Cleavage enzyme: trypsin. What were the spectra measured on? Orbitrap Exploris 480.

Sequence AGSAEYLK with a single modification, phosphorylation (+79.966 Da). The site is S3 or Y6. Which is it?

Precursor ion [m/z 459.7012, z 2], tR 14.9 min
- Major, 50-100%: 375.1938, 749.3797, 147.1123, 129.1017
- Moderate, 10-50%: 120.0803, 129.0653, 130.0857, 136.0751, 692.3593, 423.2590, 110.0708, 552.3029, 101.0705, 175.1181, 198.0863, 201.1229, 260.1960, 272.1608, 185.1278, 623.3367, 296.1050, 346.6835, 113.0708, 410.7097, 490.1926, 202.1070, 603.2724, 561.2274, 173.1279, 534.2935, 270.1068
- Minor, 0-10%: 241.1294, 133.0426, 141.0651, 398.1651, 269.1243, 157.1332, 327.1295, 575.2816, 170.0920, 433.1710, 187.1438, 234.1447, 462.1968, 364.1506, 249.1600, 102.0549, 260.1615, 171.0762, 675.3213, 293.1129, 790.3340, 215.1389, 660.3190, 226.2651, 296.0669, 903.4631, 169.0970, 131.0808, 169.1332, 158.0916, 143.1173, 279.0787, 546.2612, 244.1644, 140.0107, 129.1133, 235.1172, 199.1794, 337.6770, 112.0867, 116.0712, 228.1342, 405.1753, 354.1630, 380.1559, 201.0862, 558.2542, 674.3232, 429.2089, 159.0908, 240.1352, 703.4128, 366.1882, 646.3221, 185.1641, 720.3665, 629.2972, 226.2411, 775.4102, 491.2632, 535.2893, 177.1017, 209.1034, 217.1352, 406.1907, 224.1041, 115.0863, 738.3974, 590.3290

Agreement with y3 at 423.2590, y4 at 552.3029 and y5 at 623.3367 is found for S3 but not for Y6. S3 carries the modification: AGS[Phospho]AEYLK.

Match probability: 99%
Peak annotations:
101.0705 a2
102.0549 immonium E
129.0653 b2
129.1017 y1-18
130.0857 y1-17
136.0751 immonium Y
147.1123 y1
198.0863 b3-98
201.0862 int AE
260.1960 y2
269.1243 b4-98
293.1129 int EY
296.0669 b3
346.6835 y6-98^2
364.1506 int AEY
375.1938 y7-98^2
398.1651 b5-98
410.7097 precursor-98^2
423.2590 y3
534.2935 y4-18
552.3029 y4
561.2274 b6-98
623.3367 y5
692.3593 y6-98
749.3797 y7-98
790.3340 y6